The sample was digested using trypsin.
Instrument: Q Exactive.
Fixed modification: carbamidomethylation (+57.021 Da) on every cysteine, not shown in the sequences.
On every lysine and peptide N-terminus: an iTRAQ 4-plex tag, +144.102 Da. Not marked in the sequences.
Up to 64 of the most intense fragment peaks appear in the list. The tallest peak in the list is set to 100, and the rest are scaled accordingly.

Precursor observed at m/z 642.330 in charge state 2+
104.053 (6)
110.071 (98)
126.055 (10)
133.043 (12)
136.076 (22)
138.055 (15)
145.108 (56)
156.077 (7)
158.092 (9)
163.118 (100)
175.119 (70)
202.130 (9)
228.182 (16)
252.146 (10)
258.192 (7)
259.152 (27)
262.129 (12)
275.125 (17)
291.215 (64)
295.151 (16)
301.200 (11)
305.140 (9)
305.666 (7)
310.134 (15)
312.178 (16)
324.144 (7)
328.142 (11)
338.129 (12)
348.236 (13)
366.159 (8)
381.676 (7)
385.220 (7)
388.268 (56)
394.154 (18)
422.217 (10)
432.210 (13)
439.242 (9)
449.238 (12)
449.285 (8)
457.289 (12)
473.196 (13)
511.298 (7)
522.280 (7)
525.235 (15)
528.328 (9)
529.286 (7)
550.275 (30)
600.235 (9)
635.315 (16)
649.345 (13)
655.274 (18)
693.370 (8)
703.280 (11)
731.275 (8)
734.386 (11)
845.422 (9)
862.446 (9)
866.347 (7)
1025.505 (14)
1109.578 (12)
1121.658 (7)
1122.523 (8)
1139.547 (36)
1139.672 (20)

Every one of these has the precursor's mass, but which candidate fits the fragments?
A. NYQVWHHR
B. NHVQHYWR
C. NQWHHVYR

A (NYQVWHHR).

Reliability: secure
Ion assignments: y(1) (175.12), y(2) (312.18), y(3) (449.24), y(4) (635.32), y(5) (734.39), y(6) (862.45), y(7) (1025.51), b(1) (259.15), b(2) (422.22), b(3) (550.28), b(4) (649.35), y(1)-NH3 (158.09), y(2)-NH3 (295.15), y(3)-NH3 (432.21), y(6)-NH3 (845.42), a(3) (522.28), immonium H (110.07), immonium Y (136.08), tag ion (145.11)